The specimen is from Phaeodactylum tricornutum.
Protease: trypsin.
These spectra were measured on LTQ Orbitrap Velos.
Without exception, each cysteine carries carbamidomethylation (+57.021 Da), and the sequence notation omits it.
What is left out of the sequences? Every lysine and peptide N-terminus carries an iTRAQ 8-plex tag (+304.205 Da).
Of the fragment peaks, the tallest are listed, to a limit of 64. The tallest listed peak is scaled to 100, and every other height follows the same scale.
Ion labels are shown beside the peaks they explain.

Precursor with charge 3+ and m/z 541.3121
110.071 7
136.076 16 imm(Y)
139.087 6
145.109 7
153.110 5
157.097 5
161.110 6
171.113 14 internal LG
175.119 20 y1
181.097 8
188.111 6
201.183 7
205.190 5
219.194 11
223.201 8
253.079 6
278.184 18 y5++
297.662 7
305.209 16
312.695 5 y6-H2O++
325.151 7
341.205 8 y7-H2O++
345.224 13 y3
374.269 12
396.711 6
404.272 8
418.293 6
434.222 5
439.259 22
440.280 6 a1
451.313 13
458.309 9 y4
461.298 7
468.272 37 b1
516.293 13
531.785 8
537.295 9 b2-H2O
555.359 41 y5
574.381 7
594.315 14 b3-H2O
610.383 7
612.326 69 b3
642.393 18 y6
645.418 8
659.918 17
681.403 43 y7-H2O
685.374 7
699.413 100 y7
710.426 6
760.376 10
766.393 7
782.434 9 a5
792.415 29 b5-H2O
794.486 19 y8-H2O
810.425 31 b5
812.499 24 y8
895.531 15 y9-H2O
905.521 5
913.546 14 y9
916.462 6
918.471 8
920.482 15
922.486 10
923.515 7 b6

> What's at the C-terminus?
Arginine, R.

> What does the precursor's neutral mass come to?
1620.914 Da [(m/z − 1.00728) × 3].

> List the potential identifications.
* YSGPTLGSPIGLR (prob. 99%)

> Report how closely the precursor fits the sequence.
Theoretical m/z = 541.3120, thus error = +0.2 ppm.

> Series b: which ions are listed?
b1, b3, b5 and b6.

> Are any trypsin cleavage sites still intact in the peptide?
No, none.

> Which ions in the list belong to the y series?
y1, y3, y4, y5, y6, y7, y8 and y9.